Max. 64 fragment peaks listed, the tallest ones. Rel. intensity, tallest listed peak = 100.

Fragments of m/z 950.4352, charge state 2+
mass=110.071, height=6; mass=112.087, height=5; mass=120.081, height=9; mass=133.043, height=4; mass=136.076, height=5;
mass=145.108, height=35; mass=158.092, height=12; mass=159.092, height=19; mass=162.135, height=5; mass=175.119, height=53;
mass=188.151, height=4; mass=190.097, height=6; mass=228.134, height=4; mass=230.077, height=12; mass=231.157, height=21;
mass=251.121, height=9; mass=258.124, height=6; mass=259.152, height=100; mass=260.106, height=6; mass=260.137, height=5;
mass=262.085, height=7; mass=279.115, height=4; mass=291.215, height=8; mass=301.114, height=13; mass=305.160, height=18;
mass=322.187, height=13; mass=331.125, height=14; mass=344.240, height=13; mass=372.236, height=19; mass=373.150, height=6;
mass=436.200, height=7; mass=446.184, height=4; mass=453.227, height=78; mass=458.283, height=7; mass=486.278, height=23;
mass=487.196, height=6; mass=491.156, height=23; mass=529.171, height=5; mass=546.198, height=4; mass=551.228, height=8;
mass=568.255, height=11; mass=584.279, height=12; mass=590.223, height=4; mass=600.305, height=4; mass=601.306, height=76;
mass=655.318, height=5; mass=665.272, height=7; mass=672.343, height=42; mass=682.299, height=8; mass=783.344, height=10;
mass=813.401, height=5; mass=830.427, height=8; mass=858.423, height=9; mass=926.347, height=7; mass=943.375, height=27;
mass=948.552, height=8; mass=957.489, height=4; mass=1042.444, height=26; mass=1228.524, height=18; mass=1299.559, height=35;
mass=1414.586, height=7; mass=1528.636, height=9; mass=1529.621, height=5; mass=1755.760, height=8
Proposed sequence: [+144.1021]-NINDAWVC[+57.0215]TNDMFR
Est. probability: 0.99
PTMs: an iTRAQ 4-plex tag on the N-terminus and carbamidomethylation on C8
Formula: C78[13C]3H122N23[15N]O25S2
Calculated monoisotopic mass: 1898.8525 Da
Bonds covered: 13 of 13
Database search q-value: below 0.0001
Measured neutral mass: 1898.856 Da
Order taken from the database: none
Explained peaks: 112.087 R-NH3 immonium | 120.081 F immonium | 133.043 C(cam) immonium | 145.108 tag ion | 158.092 y1-NH3 | 159.092 W immonium | 175.119 y1 | 228.134 internal IN | 230.077 internal ND | 231.157 a1 | 251.121 internal MF-CO | 258.124 internal AW | 259.152 b1 | 260.106 internal VC[+57.0215] | 262.085 internal C[+57.0215]T | 279.115 internal MF | 301.114 internal NDA | 305.160 y2-NH3 | 322.187 y2 | 331.125 internal TND | 344.240 a2 | 372.236 b2 | 373.150 internal DAW | 436.200 y3-NH3 | 446.184 internal WVC[+57.0215] | 453.227 y3 | 458.283 a3 | 486.278 b3 | 487.196 internal NDAW | 491.156 internal C[+57.0215]TND | 551.228 y4-NH3 | 568.255 y4 | 584.279 b4-NH3 | 601.306 b4 | 655.318 b5-NH3 | 665.272 y5-NH3 | 672.343 b5 | 682.299 y5 | 783.344 y6 | 830.427 a6 | 858.423 b6 | 926.347 y7-NH3 | 943.375 y7 | 957.489 b7 | 1042.444 y8 | 1228.524 y9 | 1299.559 y10 | 1414.586 y11 | 1528.636 y12

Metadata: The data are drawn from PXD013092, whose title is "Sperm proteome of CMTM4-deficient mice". In terms of species, the sample is from Mus musculus. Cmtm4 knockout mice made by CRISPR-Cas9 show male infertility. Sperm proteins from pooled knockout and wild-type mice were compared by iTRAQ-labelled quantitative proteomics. The sample was digested using trypsin. Measurements were performed with Q Exactive as the instrument.